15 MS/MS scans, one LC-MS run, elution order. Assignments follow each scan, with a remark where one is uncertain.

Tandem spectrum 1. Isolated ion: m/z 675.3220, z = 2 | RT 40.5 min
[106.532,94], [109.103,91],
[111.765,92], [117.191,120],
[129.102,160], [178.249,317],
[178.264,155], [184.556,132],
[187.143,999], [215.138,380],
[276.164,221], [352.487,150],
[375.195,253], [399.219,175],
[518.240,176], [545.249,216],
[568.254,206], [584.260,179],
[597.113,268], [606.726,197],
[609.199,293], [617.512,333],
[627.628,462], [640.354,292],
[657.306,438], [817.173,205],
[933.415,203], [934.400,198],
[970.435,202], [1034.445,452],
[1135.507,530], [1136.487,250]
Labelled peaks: 129.102 (y1-H2O) | 187.143 (a2) | 215.138 (b2) | 399.219 (b4-H2O) | 545.249 (y4) | 568.254 (y10++) | 933.415 (y8) | 1034.445 (y9) | 1135.507 (y10)
Candidate: TLTTSETAHNM(+15.99)K
Certainty: high, 85%
Alternative assignments: other [very low, 15%]
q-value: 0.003
Residues the ladder does not order: T1-L2, S5-A8, H9-K12

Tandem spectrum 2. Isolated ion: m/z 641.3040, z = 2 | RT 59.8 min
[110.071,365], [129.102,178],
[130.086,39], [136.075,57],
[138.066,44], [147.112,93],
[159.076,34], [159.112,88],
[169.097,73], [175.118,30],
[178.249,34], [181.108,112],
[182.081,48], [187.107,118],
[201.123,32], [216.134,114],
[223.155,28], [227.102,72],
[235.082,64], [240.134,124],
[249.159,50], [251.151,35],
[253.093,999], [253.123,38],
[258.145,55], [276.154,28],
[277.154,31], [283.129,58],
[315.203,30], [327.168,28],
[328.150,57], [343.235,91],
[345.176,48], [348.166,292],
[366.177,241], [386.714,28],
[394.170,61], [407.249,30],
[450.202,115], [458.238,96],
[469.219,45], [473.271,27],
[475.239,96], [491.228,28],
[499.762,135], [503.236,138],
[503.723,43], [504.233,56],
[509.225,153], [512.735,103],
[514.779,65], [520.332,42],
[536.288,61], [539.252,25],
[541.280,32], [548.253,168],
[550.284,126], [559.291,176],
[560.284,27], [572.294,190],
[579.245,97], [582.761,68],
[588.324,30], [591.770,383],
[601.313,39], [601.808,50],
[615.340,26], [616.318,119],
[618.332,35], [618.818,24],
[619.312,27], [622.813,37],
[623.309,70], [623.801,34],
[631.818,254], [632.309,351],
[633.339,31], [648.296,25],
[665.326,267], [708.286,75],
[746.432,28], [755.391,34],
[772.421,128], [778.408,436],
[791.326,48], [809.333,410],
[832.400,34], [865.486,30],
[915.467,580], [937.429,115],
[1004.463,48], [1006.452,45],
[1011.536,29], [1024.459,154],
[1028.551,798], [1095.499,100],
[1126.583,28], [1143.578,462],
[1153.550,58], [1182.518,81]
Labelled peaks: 129.102 (y1-H2O) | 130.086 (y1-NH3) | 147.112 (y1) | 159.112 (a2) | 169.097 (b2-H2O) | 187.107 (b2) | 240.134 (b3-H2O) | 258.145 (b3) | 276.154 (y2) | 327.168 (b4-H2O) | 345.176 (b4) | 450.202 (y3) | 469.219 (y7++) | 473.271 (b5) | 503.723 (b9++) | 512.735 (y8++) | 539.252 (y9-H2O++) | 548.253 (y9++) | 579.245 (y4) | 582.761 (y10-H2O++) | 591.770 (y10++) | 708.286 (y5) | 791.326 (y6-H2O) | 809.333 (y6) | 832.400 (b8) | 937.429 (y7) | 1006.452 (b9) | 1024.459 (y8) | 1095.499 (y9) | 1182.518 (y10)
Candidate: VSASKTEEC[+71.0371]EK
Certainty: high, 90%

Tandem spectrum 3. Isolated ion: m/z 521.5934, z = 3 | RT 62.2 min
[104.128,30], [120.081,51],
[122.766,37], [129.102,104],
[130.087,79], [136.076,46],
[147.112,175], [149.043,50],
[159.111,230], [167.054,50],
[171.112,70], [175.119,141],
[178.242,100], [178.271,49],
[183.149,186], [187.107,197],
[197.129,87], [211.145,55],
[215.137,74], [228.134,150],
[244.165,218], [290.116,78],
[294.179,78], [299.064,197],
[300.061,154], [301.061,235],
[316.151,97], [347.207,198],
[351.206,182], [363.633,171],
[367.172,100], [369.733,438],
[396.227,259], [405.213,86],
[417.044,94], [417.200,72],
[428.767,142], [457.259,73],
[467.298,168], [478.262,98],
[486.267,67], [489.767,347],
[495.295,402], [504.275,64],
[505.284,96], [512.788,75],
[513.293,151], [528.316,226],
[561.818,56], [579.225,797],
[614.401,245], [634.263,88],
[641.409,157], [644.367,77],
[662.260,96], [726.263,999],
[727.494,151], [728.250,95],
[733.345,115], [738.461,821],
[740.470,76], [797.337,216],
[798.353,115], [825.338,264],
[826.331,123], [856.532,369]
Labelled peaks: 129.102 (y1-H2O) | 130.087 (y1-NH3) | 147.112 (y1) | 244.165 (y2) | 290.116 (b5++) | 363.633 (b6++) | 369.733 (y7++) | 396.227 (internal-PIAN) | 495.295 (internal-PIANV) | 512.788 (y10-NH3++) | 528.316 (y5) | 579.225 (b5) | 641.409 (y6) | 662.260 (b6-CH4SO) | 726.263 (b6) | 738.461 (y7) | 797.337 (a7) | 825.338 (b7)
Candidate: RSM(+31.99)DGM(+15.99)VPIANVPK
Certainty: high, 85%
Alternative assignments: other [very low, 15%]
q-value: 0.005
Residues the ladder does not order: R1-G5, A10-V12

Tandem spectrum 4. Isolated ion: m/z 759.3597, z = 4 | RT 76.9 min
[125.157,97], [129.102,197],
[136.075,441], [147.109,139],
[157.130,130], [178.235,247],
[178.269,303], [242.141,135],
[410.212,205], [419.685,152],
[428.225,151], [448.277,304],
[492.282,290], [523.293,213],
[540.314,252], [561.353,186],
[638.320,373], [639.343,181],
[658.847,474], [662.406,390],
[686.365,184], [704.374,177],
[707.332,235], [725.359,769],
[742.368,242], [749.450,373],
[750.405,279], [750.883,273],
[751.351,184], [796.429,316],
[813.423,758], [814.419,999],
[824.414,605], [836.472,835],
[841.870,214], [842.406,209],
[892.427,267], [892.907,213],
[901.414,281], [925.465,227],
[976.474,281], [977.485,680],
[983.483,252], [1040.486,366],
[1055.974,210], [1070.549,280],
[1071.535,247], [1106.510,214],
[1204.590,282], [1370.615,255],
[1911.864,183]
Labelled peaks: 129.102 (y1-H2O) | 136.075 (immonium Y) | 410.212 (b4) | 448.277 (y4) | 523.293 (b5) | 561.353 (y5) | 638.320 (b6) | 662.406 (y6) | 725.359 (b7) | 749.450 (y7) | 796.429 (a8) | 824.414 (b8) | 836.472 (y8) | 841.870 (b16-H2O++) | 892.907 (b17-NH3++) | 901.414 (b17++) | 925.465 (b9) | 1040.486 (b10) | 1070.549 (y10) | 1370.615 (b13)
Candidate: RD(-18.01)GVLDSVTDQDSKDSTYSM(+15.99)SSTLSLTK
Certainty: moderate, 75%
Alternative assignments: RDGVLD(-18.01)SVTDQDSKDSTYSM(+15.99)SSTLSLTK [very low, 10%]; other [very low, 15%]
These differ only in where the modification sits.

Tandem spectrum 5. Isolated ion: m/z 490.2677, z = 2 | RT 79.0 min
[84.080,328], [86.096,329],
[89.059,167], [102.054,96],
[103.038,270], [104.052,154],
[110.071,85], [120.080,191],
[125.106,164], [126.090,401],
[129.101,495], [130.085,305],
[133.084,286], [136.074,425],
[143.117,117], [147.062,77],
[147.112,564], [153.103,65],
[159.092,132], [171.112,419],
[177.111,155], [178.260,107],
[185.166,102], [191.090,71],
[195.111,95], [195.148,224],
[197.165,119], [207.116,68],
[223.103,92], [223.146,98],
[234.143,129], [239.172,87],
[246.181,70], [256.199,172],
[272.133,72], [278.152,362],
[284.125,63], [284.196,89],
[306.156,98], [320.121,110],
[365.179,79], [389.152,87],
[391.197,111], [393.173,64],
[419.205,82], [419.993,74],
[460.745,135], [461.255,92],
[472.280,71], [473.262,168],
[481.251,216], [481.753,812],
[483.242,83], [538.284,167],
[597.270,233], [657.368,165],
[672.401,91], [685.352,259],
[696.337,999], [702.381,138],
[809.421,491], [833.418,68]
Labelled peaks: 84.080 (immonium K-NH3) | 86.096 (immonium L/I) | 104.052 (immonium M) | 120.080 (immonium F) | 129.101 (y1-H2O) | 130.085 (y1-NH3) | 143.117 (a1) | 147.112 (y1) | 171.112 (b1) | 256.199 (a2) | 278.152 (y2) | 284.196 (b2) | 320.121 (internal-DGF) | 481.753 (parent-NH3++) | 538.284 (b5-NH3) | 597.270 (y5) | 685.352 (b6-NH3) | 696.337 (y6) | 702.381 (b6) | 809.421 (y7) | 833.418 (b7)
Candidate: (+42.01)-KIVDGFMK
Certainty: high, 90%
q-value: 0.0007
Residues the ladder does not order: D4-F6

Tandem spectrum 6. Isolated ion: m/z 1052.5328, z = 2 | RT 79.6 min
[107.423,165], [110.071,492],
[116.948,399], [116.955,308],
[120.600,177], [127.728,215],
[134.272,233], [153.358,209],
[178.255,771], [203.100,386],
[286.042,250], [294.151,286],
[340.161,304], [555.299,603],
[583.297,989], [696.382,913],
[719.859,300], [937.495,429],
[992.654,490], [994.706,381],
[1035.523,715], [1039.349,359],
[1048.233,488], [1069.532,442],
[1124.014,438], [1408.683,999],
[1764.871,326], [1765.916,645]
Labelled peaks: 110.071 (immonium H) | 203.100 (y2) | 340.161 (y3) | 555.299 (a5) | 583.297 (b5) | 696.382 (b6) | 719.859 (b15++) | 1408.683 (y16) | 1764.871 (b19)
Candidate: FAVQHISGDGGLANAAAIAHPS
Certainty: low, 60%
Alternative assignments: other [low, 40%]

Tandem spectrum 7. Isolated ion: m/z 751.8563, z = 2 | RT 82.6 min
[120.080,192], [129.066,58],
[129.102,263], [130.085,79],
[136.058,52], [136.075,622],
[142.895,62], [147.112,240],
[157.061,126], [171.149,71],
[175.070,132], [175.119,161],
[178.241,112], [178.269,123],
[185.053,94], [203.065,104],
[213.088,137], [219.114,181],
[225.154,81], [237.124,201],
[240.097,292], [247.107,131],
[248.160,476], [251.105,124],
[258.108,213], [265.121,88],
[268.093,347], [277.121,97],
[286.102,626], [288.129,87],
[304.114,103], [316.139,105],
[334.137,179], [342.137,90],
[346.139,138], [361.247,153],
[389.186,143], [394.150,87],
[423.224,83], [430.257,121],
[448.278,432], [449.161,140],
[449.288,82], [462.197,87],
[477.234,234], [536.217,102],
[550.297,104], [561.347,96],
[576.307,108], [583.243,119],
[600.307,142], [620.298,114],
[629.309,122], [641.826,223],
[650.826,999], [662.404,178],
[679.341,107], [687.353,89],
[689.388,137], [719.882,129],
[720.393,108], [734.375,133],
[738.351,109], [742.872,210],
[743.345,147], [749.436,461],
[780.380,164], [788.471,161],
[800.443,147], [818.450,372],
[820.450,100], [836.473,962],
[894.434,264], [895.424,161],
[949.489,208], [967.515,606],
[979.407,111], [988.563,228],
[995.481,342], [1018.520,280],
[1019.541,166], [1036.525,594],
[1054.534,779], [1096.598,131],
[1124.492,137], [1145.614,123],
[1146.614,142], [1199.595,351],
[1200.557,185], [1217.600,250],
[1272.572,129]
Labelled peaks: 129.102 (y1-H2O) | 130.085 (y1-NH3) | 136.075 (immonium Y) | 147.112 (y1) | 175.070 (a2) | 185.053 (b2-H2O) | 203.065 (b2) | 248.160 (y2) | 286.102 (b3-H2O) | 304.114 (b3) | 334.137 (internal-TYS(-18.01)) | 361.247 (y3) | 448.278 (y4) | 449.161 (b4-H2O) | 600.307 (y11++) | 641.826 (y12-H2O++) | 650.826 (y12++) | 662.404 (y6) | 743.345 (parent-NH3++) | 749.436 (y7) | 818.450 (y8-H2O) | 836.473 (y8) | 949.489 (y9-H2O) | 967.515 (y9) | 1018.520 (y10-H2O) | 1036.525 (y10) | 1199.595 (y11)
Candidate: DSTYS(-18.01)MSSTLSLTK
Certainty: low, 55%
Alternative assignments: DSTYSMS(-18.01)STLSLTK [very low, 30%]; other [very low, 15%]
These differ only in where the modification sits.

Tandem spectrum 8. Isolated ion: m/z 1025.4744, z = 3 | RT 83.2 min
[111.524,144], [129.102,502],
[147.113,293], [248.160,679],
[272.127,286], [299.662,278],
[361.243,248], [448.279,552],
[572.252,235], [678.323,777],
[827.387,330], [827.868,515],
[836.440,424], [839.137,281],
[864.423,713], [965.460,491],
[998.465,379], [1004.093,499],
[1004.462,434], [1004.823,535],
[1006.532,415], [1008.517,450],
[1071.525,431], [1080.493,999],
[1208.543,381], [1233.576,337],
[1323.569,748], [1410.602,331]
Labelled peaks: 129.102 (y1-H2O) | 147.113 (y1) | 248.160 (y2) | 361.243 (y3) | 448.279 (y4) | 678.323 (b6) | 864.423 (b8) | 965.460 (b9) | 1080.493 (b10) | 1208.543 (b11) | 1323.569 (b12) | 1410.602 (b13)
Candidate: RDGVLDSVTDQDSKDSTYSM(+15.99)SSTLSLTK and a sodium ion in place of a proton (+21.982 Da), position not fixed by the fragments
Certainty: low, 40%
Alternative assignments: other [low, 60%]

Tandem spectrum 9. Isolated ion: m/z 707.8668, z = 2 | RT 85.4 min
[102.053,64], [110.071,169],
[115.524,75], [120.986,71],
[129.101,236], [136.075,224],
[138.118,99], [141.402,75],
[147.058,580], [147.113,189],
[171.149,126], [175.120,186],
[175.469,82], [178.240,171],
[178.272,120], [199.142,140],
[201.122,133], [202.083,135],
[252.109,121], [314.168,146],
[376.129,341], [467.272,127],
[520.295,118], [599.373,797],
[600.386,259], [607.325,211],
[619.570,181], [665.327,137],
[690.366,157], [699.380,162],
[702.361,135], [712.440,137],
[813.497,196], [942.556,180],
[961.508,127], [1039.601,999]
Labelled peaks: 129.101 (y1-H2O) | 147.113 (y1) | 202.083 (b2) | 376.129 (b3) | 599.373 (y5) | 607.325 (y10++) | 813.497 (y7) | 942.556 (y8) | 1039.601 (y9)
Candidate: SNC[+71.0371]PETIPEILK
Certainty: high, 90%

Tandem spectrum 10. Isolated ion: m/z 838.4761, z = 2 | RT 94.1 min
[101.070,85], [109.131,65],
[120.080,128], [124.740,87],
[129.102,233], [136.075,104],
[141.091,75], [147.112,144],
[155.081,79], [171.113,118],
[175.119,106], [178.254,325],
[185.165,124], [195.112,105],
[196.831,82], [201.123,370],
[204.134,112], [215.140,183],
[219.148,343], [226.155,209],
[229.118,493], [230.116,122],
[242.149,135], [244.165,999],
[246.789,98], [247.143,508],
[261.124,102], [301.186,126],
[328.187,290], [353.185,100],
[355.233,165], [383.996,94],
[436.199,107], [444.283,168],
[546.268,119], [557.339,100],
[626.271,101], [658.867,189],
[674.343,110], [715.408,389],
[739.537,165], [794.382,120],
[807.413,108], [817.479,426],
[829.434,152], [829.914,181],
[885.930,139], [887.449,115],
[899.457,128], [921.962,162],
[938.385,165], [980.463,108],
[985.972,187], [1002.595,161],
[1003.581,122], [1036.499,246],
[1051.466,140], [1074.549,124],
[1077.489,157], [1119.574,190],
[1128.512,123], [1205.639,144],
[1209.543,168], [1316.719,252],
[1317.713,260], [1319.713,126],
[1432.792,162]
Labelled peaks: 101.070 (immonium Q) | 120.080 (immonium F) | 129.102 (y1-H2O) | 136.075 (immonium Y) | 147.112 (y1) | 219.148 (a2) | 226.155 (y2-H2O) | 244.165 (y2) | 247.143 (b2) | 444.283 (y4) | 658.867 (y12++) | 674.343 (b6) | 715.408 (y13++) | 817.479 (y7) | 1002.595 (y9) | 1119.574 (b10) | 1316.719 (y12) | 1317.713 (y12 isotope) | 1319.713 (b12) | 1432.792 (b13)
Candidate: FVIGEQGKPYISLPK
Certainty: very high, 99%
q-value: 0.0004
Residues the ladder does not order: F1-V2, G4-Q6, G7-K8, P9-Y10

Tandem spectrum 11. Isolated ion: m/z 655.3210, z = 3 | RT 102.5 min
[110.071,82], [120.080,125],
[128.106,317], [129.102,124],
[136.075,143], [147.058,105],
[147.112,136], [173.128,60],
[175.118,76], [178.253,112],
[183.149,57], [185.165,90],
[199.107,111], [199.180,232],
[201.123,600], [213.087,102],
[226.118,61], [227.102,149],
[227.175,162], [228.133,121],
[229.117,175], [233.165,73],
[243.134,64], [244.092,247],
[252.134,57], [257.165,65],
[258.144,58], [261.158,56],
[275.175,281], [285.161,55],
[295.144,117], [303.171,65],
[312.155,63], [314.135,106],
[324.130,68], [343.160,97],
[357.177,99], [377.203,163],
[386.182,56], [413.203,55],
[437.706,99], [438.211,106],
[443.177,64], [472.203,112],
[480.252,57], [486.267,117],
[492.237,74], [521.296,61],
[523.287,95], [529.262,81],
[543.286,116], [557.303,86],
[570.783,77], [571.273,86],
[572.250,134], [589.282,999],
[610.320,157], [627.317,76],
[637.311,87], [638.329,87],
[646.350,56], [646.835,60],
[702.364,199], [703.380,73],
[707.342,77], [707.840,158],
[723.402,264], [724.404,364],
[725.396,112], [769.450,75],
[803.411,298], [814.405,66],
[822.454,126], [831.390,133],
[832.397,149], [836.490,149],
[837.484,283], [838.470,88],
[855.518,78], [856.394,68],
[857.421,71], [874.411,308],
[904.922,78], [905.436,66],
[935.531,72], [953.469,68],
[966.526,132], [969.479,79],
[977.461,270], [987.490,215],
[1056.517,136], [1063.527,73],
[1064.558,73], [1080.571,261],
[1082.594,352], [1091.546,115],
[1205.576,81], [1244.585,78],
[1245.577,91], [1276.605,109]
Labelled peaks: 110.071 (immonium H) | 120.080 (immonium F) | 128.106 (a1) | 129.102 (y1-H2O) | 147.112 (y1) | 258.144 (y2-H2O) | 275.175 (a2) | 285.161 (b2-H2O) | 295.144 (y5++) | 303.171 (b2) | 314.135 (internal-PDT) | 324.130 (internal-HAD) | 377.203 (y3) | 386.182 (internal-TFH) | 437.706 (b7++) | 438.211 (b7++ isotope) | 443.177 (internal-PDTE) | 492.237 (y4) | 571.273 (y5-H2O) | 572.250 (y5-NH3) | 589.282 (y5) | 702.364 (y6) | 707.342 (y12++) | 803.411 (y7) | 831.390 (y14++) | 856.394 (b7-H2O) | 874.411 (b7) | 904.922 (y15++) | 969.479 (b8-H2O) | 977.461 (y8) | 987.490 (b8) | 1205.576 (y10) | 1244.585 (b10-H2O) | 1276.605 (y11)
Candidate: [+42.0106]-LFTFHADIC[+71.0371]TLPDTEK
Certainty: very low, 30%
Alternative assignments: other [moderate, 70%]

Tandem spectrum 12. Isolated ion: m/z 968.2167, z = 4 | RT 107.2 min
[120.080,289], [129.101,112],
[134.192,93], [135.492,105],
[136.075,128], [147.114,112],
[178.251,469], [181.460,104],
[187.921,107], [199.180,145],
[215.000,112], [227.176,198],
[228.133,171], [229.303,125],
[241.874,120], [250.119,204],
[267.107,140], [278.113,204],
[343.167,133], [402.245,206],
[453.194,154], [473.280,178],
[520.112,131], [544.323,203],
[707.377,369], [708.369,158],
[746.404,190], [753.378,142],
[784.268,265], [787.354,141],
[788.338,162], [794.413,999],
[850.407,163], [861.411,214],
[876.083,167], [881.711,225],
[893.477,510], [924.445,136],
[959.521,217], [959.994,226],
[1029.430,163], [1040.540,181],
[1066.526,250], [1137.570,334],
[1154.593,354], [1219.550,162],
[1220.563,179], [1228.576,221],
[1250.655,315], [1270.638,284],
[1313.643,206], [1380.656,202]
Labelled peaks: 120.080 (immonium F) | 136.075 (immonium Y) | 228.133 (internal-LN) | 250.119 (internal-NY-CO) | 267.107 (b2) | 278.113 (internal-NY) | 402.245 (y4) | 473.280 (y5) | 544.323 (y6) | 707.377 (y7) | 788.338 (b16++) | 794.413 (y8) | 893.477 (y9) | 1029.430 (b10) | 1040.540 (y10) | 1137.570 (y11-NH3) | 1154.593 (y11) | 1219.550 (b24-H2O++) | 1228.576 (b24++) | 1250.655 (y12-NH3)
Candidate: EHAMGAIM(+15.99)N(+0.98)GISAFGANYKPYGGTFLNFVSYAAGAVR
Certainty: very low, 35%
Alternative assignments: EHAM(+15.99)GAIMN(+0.98)GISAFGANYKPYGGTFLNFVSYAAGAVR [very low, 35%]; other [very low, 30%]
These differ only in where the modification sits.

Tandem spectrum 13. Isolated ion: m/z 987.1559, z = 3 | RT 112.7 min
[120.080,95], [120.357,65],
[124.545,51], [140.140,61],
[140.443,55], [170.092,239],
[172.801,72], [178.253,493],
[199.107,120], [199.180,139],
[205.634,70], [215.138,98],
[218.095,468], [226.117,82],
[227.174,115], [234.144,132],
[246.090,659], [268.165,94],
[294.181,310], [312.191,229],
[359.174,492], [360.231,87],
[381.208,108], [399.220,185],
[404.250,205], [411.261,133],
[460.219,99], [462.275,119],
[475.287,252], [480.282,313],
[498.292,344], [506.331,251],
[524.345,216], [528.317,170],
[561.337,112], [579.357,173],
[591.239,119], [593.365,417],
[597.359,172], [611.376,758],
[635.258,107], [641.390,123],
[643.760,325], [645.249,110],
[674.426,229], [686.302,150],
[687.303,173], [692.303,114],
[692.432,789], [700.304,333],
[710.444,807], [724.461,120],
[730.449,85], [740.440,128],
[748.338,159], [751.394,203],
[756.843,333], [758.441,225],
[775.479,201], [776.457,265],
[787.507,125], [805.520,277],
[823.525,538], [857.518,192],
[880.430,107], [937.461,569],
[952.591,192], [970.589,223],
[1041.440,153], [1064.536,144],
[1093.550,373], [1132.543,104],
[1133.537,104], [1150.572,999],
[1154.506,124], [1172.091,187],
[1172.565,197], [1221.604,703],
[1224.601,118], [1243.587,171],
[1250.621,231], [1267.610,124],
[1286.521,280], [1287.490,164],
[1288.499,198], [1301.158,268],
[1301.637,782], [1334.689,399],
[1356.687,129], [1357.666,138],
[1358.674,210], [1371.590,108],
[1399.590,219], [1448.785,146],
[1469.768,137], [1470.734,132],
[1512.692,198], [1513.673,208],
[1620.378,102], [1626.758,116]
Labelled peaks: 120.080 (immonium F) | 218.095 (a2) | 234.144 (y2) | 246.090 (b2) | 359.174 (b3) | 404.250 (y4) | 460.219 (b4) | 475.287 (y5) | 687.303 (b7-H2O) | 751.394 (y7) | 880.430 (y8) | 937.461 (y9) | 1041.440 (b10) | 1093.550 (y11) | 1133.537 (y12-NH3) | 1150.572 (y12) | 1221.604 (y13) | 1250.621 (y25++) | 1286.521 (b12) | 1301.158 (y26++) | 1334.689 (y14) | 1357.666 (y27++) | 1371.590 (a13) | 1399.590 (b13) | 1512.692 (b14)
Candidate: NMITGTSQADC(+71.04)AILIIAGGVGEFEAGISK, carrying a sodium ion in place of a proton (+21.982 Da) at an undetermined site
Certainty: low, 40%
Alternative assignments: other [low, 60%]

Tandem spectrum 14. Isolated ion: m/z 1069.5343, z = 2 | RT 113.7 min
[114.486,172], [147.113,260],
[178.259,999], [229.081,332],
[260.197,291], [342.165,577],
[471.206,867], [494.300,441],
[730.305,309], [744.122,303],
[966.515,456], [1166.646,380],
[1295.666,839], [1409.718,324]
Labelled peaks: 147.113 (y1) | 229.081 (b2) | 260.197 (y2) | 342.165 (b3) | 471.206 (b4) | 494.300 (y4) | 730.305 (b6) | 966.515 (y8) | 1166.646 (y10) | 1295.666 (y11)
Candidate: (+42.01)-ADLEMQIESLTEELAYLK
Certainty: high, 90%
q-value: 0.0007
Residues the ladder does not order: A1-D2, M5-Q6, S9-L10, T11-L14, A15-Y16

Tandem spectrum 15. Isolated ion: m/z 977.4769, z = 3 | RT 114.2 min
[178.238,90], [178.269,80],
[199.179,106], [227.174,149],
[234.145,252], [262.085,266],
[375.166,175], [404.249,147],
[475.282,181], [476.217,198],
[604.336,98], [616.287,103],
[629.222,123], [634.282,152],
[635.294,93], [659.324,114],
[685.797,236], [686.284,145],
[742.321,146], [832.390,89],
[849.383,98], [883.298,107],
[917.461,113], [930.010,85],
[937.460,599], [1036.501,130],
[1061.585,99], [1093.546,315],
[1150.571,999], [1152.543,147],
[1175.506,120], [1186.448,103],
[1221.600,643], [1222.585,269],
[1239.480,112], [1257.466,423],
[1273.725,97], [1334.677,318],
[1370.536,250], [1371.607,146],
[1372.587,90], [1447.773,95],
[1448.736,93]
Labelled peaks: 199.179 (internal-IL-CO) | 227.174 (internal-IL) | 234.145 (y2) | 262.085 (b2) | 375.166 (b3) | 404.249 (y4) | 475.282 (y5) | 476.217 (b4) | 604.336 (y6) | 616.287 (b6-H2O) | 634.282 (b6) | 849.383 (b8) | 937.460 (y9) | 1093.546 (y11) | 1150.571 (y12) | 1186.448 (b11) | 1221.600 (y13) | 1239.480 (b12-H2O) | 1257.466 (b12) | 1334.677 (y14) | 1370.536 (b13) | 1447.773 (y15)
Candidate: NM[+15.9949]ITGTSQADC[+47.9847]AILIIAGGVGEFEAGISK
Certainty: very low, 35%
Alternative assignments: other [moderate, 65%]

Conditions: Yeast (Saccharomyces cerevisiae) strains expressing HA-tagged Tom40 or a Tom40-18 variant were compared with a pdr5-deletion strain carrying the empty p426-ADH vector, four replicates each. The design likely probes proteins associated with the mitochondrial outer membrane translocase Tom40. Conditions of this sample: organism: Saccharomyces cerevisiae. The protein sample was treated with trypsin for digestion. Spectra were acquired by HCD fragmentation.